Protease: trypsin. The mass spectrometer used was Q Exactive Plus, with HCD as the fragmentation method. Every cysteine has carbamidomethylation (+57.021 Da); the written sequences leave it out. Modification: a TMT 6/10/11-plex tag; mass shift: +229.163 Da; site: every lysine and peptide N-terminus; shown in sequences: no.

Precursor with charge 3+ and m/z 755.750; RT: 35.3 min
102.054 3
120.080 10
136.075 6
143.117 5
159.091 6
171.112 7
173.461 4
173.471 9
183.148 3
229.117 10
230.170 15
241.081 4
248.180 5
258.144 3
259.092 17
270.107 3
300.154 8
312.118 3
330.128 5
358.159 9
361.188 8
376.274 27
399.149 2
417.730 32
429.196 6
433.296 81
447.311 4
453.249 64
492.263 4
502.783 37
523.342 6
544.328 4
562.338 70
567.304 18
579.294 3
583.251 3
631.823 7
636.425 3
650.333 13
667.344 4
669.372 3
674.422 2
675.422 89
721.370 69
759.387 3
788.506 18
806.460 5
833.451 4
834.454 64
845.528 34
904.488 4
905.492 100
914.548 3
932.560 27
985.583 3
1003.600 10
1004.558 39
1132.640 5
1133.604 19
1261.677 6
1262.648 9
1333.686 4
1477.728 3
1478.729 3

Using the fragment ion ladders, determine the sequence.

The precursor appears at m/z 755.750 with charge 3+; its neutral mass is 2264.228 Da.

The y-ion series, read from the C-terminus, with a start of 19.018 (water plus a proton):
y1 376.274: +357.256 = K(+229.16)
y2 433.296: +57.022 = G
y3 562.338: +129.042 = E
y4 675.422: +113.084 = L/I
y5 788.506: +113.084 = L/I
y6 845.528: +57.022 = G
y7 932.560: +87.032 = S
y8 1003.600: +71.040 = A
y9 1132.640: +129.040 = E
y10 1261.677: +129.037 = E
What is left from the last y ion to MH+: 1003.56 = a stretch that the mass alone does not identify

b-ion ladder, read starting at the N-terminus, from a single proton (1.007):
b2 492.263: +491.256 = a mass that would fit D + F, or M + M, after taking off the terminal +229.16
b3 579.294: +87.031 = S
b4 650.333: +71.039 = A
b5 721.370: +71.037 = A
b6 834.454: +113.084 = L/I
b7 905.492: +71.038 = A
b8 1004.558: +99.066 = V
b9 1133.604: +129.046 = E
b10 1262.648: +129.044 = E
b11 1333.686: +71.038 = A
b13 1477.728: +144.042 = a mass that would fit G + S

Together the steps give {491.256}SAALAVEEASGLLEGK, with each open stretch written as its mass. Leu and Ile weigh the same, so both are written L.

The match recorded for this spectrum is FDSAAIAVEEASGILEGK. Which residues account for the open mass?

- (tmt)-FD: calculated 491.258, observed 491.256
Whole peptide: calculated 2264.231 Da, measured 2264.228.

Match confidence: 99%
Labelled peaks: 376.274 = y1 +K; 433.296 = y2 +G; 562.338 = y3 +E; 675.422 = y4 +L; 788.506 = y5 +I; 845.528 = y6 +G; 932.560 = y7 +S; 1003.600 = y8 +A; 1132.640 = y9 +E; 1261.677 = y10 +E; 492.263 = b2 +FD; 579.294 = b3 +S; 650.333 = b4 +A; 721.370 = b5 +A; 834.454 = b6 +I; 905.492 = b7 +A; 1004.558 = b8 +V; 1133.604 = b9 +E; 1262.648 = b10 +E; 1333.686 = b11 +A; 1477.728 = b13 +SG; 544.328 = y3-H2O; 914.548 = y7-H2O; 985.583 = y8-H2O; 806.460 = a6; 143.117 = AV-CO internal; 171.112 = AV internal; 229.117 = VE internal; 241.081 = EE-H2O internal; 258.144 = SGI internal; 259.092 = EE internal; 300.154 = AVE internal; 312.118 = EEA-H2O internal; 330.128 = EEA internal; 358.159 = VEE internal; 429.196 = AVEE internal; 102.054 = imm. E; 120.080 = imm. F; 230.170 = tag ion; 1478.729 = b13 M+1